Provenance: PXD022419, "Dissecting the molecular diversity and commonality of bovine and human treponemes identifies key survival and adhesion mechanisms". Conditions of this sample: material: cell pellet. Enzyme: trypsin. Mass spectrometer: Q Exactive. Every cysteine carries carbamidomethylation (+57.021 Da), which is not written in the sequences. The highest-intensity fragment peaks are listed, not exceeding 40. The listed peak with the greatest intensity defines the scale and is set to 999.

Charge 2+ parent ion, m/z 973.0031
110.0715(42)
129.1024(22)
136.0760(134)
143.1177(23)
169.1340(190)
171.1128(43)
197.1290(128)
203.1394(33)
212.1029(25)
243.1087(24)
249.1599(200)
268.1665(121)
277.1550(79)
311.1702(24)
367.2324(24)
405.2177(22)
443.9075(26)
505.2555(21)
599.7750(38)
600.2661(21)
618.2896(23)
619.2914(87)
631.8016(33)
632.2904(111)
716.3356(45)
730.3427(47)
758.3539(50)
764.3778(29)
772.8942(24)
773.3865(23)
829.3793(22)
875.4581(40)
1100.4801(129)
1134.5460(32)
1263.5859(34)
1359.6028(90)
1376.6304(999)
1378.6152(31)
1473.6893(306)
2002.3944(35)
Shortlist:
- IYAGSEHPHAAQNPVAVAL [probable, 90%]
Modified residues: none; Theoretical neutral mass: 1943.9854 Da; Error: +3.2 ppm; Matched intensity: 77%; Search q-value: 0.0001; Protein match: Large ribosomal subunit protein uL13 (rplM, A0AA87NS73); Observed mass: 1943.992 Da; Residues the ladder does not order: I1-Y2, A3-G4, S5-H7, P8-A11, V15-V17, A18-L19
Ion assignments: 110.0715 immonium H | 136.0760 immonium Y | 143.1177 int. VA-CO | 169.1340 int. PV-CO | 171.1128 int. VA | 197.1290 int. PV | 203.1394 y2 | 212.1029 int. NP | 243.1087 int. QN | 249.1599 a2 | 268.1665 int. PVA | 277.1550 b2 | 311.1702 int. NPV | 367.2324 int. PVAV | 405.2177 b4 | 505.2555 int. PHAAQ | 631.8016 b12²⁺ | 758.3539 b7 | 1134.5460 b11 | 1359.6028 b13-NH3 | 1376.6304 b13 | 1473.6893 b14